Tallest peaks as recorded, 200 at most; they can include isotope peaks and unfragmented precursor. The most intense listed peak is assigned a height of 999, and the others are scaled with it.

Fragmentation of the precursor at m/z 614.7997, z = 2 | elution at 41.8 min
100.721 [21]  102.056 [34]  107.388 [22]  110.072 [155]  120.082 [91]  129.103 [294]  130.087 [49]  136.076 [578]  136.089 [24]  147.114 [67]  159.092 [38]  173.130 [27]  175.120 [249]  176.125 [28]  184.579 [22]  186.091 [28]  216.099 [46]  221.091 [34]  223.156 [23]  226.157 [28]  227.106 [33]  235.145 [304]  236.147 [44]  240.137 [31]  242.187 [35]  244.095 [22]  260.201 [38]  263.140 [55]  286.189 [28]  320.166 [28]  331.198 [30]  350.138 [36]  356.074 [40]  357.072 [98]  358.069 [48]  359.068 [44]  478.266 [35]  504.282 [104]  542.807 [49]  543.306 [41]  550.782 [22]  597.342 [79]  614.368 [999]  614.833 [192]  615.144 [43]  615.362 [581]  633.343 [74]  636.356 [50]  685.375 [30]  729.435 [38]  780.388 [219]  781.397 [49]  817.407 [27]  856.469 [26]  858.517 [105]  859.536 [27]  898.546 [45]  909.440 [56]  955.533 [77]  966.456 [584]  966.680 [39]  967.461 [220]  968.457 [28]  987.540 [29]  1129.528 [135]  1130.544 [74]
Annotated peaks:
y1 175.120
y4 504.282
y6 780.388
y7 909.440
y8 966.456
y9 1129.528
b2 263.140
b3 320.166
a2 235.145
int(YGE) 350.138
imm. E 102.056
imm. F 120.082
imm. Y 136.076
y1 13C 176.125
a2 13C 236.147
y6 13C 781.397
y8 13C 967.461
y8 13C2 968.457
Rank 1: VYGEFESLER - 99%
Elemental formula: C55H81N13O19; Intensity explained: 41%; Bond coverage: 6 of 9; Species: Saccharomyces cerevisiae; Measured neutral mass: 1227.585 Da

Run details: The sample was prepared from Saccharomyces cerevisiae. Digest: trypsin. The peptide ions were fragmented by HCD.